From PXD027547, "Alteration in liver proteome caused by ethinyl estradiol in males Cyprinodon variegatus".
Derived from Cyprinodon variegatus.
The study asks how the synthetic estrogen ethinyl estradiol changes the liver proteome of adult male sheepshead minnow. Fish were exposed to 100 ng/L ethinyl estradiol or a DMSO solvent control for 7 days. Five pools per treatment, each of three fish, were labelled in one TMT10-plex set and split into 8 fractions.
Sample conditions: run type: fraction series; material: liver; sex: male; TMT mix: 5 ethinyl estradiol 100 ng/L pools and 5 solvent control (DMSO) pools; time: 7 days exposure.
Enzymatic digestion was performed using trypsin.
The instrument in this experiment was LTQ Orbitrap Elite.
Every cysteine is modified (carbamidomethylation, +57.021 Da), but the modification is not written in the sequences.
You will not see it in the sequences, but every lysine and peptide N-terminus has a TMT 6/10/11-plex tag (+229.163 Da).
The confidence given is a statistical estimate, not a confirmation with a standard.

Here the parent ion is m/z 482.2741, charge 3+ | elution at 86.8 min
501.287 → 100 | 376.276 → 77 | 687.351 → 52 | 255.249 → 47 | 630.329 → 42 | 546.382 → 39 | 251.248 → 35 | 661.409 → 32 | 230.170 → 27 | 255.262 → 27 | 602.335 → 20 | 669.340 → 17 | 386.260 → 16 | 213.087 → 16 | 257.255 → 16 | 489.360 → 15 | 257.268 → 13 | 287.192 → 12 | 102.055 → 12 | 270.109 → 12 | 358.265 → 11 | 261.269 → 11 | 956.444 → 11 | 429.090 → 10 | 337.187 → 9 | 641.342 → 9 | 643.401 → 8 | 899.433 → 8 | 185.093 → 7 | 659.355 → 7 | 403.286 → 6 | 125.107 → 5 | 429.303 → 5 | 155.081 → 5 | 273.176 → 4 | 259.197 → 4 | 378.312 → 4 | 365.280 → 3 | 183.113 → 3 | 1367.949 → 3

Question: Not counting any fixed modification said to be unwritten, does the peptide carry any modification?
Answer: No reportable modification.

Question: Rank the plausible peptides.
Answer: GVDEGPDGLK
Confidence: 99%

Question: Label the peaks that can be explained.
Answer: 376.276: y1 | 489.360: y2 | 546.382: y3 | 661.409: y4 | 287.192: b1 | 386.260: b2 | 501.287: b3 | 630.329: b4 | 687.351: b5 | 899.433: b7 | 956.444: b8 | 643.401: y4-H2O | 669.340: b5-H2O | 259.197: a1 | 358.265: a2 | 602.335: a4 | 659.355: a5 | 155.081: internal GP | 185.093: internal PD-CO | 213.087: internal PD | 270.109: internal GPD | 102.055: Imm-E | 230.170: whole tag

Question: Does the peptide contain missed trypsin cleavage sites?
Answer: No site was missed.

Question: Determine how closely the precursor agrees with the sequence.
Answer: The error is +2.1 ppm relative to the theoretical m/z of 482.2731.

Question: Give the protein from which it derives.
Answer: Glycerol-3-phosphate dehydrogenase [NAD(+)] (A0A3Q2EBD1), residues 122 to 131 (not unique: other genes encoding it, 1).

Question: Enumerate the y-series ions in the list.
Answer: y1, y2, y3 and y4.